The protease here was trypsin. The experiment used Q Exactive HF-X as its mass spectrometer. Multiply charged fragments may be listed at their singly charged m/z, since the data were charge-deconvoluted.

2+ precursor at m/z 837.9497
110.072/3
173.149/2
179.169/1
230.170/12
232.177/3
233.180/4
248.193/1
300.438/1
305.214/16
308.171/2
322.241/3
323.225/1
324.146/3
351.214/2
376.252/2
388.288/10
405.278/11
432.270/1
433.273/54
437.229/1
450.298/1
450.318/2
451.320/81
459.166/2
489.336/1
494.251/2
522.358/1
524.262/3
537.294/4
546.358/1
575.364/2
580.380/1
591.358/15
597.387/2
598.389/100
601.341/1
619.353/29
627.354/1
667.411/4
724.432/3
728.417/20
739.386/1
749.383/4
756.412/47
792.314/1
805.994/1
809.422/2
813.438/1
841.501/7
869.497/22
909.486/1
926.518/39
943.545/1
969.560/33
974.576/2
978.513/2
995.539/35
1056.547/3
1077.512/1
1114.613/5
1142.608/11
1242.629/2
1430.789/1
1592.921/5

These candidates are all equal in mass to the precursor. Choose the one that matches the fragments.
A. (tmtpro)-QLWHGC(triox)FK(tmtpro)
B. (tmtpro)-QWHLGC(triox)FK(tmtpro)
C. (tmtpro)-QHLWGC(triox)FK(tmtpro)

Selected: B, (tmtpro)-QWHLGC(triox)FK(tmtpro).

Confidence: 0.90
Fragment ions:
| m/z | ion |
|---|---|
| 451.320 | y1 +K(tmtpro) |
| 598.389 | y2 +F |
| 749.383 | y3 +C(triox) |
| 1056.547 | y6 +HLG |
| 1242.629 | y7 +W |
| 433.273 | b1 +(tmtpro)-Q |
| 619.353 | b2 +W |
| 756.412 | b3 +H |
| 869.497 | b4 +L |
| 926.518 | b5 +G |
| 1077.512 | b6 +C(triox) |
| 580.380 | y2-H2O |
| 601.341 | b2-H2O |
| 739.386 | b3-NH3 |
| 909.486 | b5-NH3 |
| 405.278 | a1 |
| 591.358 | a2 |
| 728.417 | a3 |
| 841.501 | a4 |
| 308.171 | internal HLG |
| 324.146 | internal WH |
| 437.229 | internal WHL |
| 459.166 | internal HLGC(triox) |
| 494.251 | internal WHLG |
| 110.072 | imm H |
| 305.214 | tag ion |